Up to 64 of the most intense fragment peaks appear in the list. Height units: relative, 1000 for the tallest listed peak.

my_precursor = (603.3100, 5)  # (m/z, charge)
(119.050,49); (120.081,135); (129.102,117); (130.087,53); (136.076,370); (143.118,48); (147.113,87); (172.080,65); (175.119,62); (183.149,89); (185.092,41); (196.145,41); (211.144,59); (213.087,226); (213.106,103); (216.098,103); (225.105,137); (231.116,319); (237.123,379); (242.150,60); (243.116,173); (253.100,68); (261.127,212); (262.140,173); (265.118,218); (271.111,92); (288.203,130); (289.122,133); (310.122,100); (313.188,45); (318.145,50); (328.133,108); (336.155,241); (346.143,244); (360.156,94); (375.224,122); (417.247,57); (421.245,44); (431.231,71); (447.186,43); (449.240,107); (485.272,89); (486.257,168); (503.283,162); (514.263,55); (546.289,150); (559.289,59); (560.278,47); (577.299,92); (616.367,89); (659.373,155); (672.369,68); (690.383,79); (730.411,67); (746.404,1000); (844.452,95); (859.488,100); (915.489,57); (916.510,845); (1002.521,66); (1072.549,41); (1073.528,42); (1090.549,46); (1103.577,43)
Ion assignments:
147.113 → y1+
262.140 → y2+
375.224 → y3+
503.283 → y4+
616.367 → y5+
730.411 → y6+
844.452 → y7+
915.489 → y8+
1002.521 → y9+
1103.577 → y10+
265.118 → b2+
336.155 → b3+
449.240 → b4+
577.299 → b5+
690.383 → b6+
1090.549 → b10+
129.102 → y1-H2O+
130.087 → y1-NH3+
485.272 → y4-H2O+
486.257 → y4-NH3+
318.145 → b3-H2O+
431.231 → b4-H2O+
559.289 → b5-H2O+
672.369 → b6-H2O+
1072.549 → b10-H2O+
1073.528 → b10-NH3+
237.123 → a2+
421.245 → a4+
313.188 → ALQ internal
360.156 → PDF internal
447.186 → PDFS internal
120.081 → imm(F)
136.076 → imm(Y)
Potential peptides:
1) TYALQLANTNPLYPDFSTSANNIQIDK, 90%
Mods: none; Monoisotopic mass: 3011.4876 Da; Precursor mass error: +8.6 ppm; Source protein: N-acetylgalactosamine kinase (GALK2, Q01415); Residues: 76-102; Taxon: Homo sapiens; Observed mass: 3011.514 Da; Order taken from the database: T1-Y2, A7-N10, P11-S17

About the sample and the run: Sample from Homo sapiens. enzyme=trypsin. Precursor fragmentation: HCD.